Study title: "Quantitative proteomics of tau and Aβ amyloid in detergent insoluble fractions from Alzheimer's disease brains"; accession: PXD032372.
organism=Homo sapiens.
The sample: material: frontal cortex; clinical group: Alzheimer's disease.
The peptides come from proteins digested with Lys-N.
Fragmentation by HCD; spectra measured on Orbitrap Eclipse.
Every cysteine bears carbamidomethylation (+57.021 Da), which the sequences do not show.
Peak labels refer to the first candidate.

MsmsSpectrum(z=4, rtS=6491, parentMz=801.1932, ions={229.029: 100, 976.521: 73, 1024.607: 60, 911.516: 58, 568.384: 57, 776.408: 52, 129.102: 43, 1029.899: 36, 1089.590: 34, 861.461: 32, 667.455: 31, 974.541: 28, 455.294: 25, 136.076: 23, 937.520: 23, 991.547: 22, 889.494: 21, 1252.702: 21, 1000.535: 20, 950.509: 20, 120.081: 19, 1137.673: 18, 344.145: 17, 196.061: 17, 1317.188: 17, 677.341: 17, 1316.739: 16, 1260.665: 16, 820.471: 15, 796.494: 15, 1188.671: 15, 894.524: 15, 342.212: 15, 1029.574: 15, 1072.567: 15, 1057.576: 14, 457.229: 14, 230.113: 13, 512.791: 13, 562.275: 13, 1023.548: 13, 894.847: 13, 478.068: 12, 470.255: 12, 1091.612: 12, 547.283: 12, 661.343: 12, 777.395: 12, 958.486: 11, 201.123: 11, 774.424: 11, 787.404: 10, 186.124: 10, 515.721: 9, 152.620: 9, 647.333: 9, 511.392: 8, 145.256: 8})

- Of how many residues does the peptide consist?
  It contains 28 residues.

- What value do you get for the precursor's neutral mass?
  3200.744 Da; that is (m/z − 1.00728) times 4.

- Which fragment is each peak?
  230.113 y_2
677.341 y_5
776.408 y_6
889.494 y_7
976.521 y_8
1089.590 y_9
342.212 b_3
455.294 b_4
568.384 b_5
667.455 b_6
796.494 b_7
911.516 b_8
1024.607 b_9
1137.673 b_10
1252.702 b_11
820.471 b_15^2
1000.535 b_18^2
894.524 b_24^3
991.547 b_26^3
1029.574 b_27^3
1072.567 y_9-NH3
186.124 internal-GK
201.123 internal-LS
344.145 internal-VED
457.229 internal-IVED
562.275 internal-RQYN
136.076 Y immonium
1029.899 b_27^3 13C

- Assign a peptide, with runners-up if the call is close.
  {"KNVLIVEDIIDTGKTMQTLLSLVRQYNP": "99%"}

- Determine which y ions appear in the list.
  y2, y5, y6, y7, y8 and y9.

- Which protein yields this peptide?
  Hypoxanthine-guanine phosphoribosyltransferase (HPRT1, P00492), residues 128 to 155.